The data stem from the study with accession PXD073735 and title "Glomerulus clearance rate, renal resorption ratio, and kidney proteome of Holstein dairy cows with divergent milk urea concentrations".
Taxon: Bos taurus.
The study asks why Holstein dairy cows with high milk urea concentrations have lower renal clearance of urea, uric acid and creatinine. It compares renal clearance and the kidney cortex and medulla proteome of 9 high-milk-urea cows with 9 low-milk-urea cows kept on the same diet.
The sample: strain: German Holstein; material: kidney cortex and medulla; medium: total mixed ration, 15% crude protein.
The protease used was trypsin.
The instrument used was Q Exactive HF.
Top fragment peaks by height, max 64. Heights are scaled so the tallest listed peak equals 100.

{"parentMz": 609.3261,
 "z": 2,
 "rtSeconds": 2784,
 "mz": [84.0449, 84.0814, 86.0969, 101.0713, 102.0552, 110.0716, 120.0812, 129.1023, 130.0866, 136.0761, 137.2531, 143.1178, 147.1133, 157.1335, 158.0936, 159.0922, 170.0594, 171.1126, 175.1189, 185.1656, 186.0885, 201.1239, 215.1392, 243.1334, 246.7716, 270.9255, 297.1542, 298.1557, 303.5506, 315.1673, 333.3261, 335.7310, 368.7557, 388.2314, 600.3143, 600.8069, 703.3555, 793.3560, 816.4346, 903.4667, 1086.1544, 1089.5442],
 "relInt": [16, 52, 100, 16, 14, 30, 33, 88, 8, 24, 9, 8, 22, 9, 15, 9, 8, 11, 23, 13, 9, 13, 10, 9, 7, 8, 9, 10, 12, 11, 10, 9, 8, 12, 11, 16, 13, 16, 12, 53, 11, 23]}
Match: KWSLWEGGVR
Certainty: 0.99
Molecular formula: C57H84N16O14; Calculated monoisotopic mass: 1216.6353 Da; Mass error: +1.9 ppm; Cleavages seen: 6 of 9; Protein match: ARSB protein (ARSB, A6QLZ3); Protein positions: 318-327; Species: Bos taurus; Observed mass: 1216.638 Da
Interpreted peaks: y1 175.1189; y4 388.2314; y6 703.3555; y7 816.4346; y8 903.4667; y9 1089.5442; y1-NH3 158.0936; b2-NH3 298.1557; prec-H2O^2 600.3143; prec-NH3^2 600.8069; imm(E-H2O) 84.0449; imm(K-NH3) 84.0814; imm(L/I) 86.0969; imm(E) 102.0552; imm(W) 159.0922